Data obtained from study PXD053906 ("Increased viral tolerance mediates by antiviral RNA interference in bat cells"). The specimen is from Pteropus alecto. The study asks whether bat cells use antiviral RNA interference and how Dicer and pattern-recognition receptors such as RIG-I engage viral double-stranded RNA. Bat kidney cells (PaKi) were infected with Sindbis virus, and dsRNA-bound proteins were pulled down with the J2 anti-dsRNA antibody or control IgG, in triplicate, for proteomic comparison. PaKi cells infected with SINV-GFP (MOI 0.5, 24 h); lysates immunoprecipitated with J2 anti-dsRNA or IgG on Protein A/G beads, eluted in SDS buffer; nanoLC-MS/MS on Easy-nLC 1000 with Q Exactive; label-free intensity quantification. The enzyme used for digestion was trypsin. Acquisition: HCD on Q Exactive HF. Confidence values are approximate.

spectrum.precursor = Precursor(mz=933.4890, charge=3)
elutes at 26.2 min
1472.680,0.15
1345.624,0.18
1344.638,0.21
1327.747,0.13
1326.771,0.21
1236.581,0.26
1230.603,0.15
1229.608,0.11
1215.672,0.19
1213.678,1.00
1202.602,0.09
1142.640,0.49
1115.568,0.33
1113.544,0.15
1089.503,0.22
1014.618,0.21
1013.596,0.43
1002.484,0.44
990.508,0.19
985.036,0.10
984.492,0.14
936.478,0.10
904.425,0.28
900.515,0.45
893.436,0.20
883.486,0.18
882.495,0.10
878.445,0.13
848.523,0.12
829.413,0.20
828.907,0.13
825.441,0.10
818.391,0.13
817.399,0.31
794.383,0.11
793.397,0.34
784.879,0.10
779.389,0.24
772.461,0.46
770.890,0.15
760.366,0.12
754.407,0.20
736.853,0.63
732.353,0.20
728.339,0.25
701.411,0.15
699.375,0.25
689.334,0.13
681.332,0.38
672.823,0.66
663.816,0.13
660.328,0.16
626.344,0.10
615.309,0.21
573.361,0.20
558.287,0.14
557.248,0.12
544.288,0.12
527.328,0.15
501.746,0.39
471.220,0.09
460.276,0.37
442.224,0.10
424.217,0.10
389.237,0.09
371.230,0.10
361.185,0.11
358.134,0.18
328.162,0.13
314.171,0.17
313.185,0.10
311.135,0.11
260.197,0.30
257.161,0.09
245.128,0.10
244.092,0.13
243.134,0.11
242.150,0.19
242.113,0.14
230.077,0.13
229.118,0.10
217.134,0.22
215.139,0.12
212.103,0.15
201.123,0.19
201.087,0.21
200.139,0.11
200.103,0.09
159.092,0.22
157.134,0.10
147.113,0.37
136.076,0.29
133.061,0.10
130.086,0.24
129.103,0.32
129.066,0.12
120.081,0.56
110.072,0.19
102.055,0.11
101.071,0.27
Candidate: RKLEGDSTDLNDQIAELQAQIAELK
Match probability: 99%
Elemental formula: C118H200N34O44; Calculated monoisotopic mass: 2797.4458 Da; Precursor mass error: -0.2 ppm; Explained intensity: 63%; Neutral mass: 2797.445 Da; Order not shown by the fragments: R1-E4, G5-D6, S7-D9
Annotation: 101.071 = immonium Q; 102.055 = immonium E; 129.103 = y1-H2O+; 130.086 = y1-NH3+; 147.113 = y1+; 200.103 = int. QA; 201.087 = int. AE; 201.123 = int. DL-CO; 215.139 = int. LE-CO; 229.118 = int. DL; 230.077 = int. ND; 242.150 = int. QI; 243.134 = int. LE; 244.092 = int. DQ; 260.197 = y2+; 313.185 = int. QIA; 314.171 = int. IAE; 328.162 = int. QAQ; 358.134 = int. NDQ; 371.230 = y3-H2O+; 389.237 = y3+; 460.276 = y4+; 471.220 = int. LNDQ; 501.746 = b9++; 527.328 = b4+; 558.287 = b10++; 573.361 = y5+; 615.309 = b11++; 663.816 = b12-H2O++; 672.823 = b12++; 699.375 = b6+; 701.411 = y6+; 728.339 = b13-NH3++; 736.853 = b13++; 772.461 = y7+; 784.879 = b14-NH3++; 793.397 = b14++; 828.907 = b15++; 829.413 = b15++ iso1; 882.495 = y8-H2O+; 883.486 = y8-NH3+; 893.436 = b16++; 900.515 = y8+; 1002.484 = b9+; 1013.596 = y9+; 1113.544 = b20++; 1115.568 = b10+; 1142.640 = y10+; 1213.678 = y11+; 1229.608 = b11+; 1230.603 = b11+ iso1; 1326.771 = y12+; 1344.638 = b12+; 1472.680 = b13+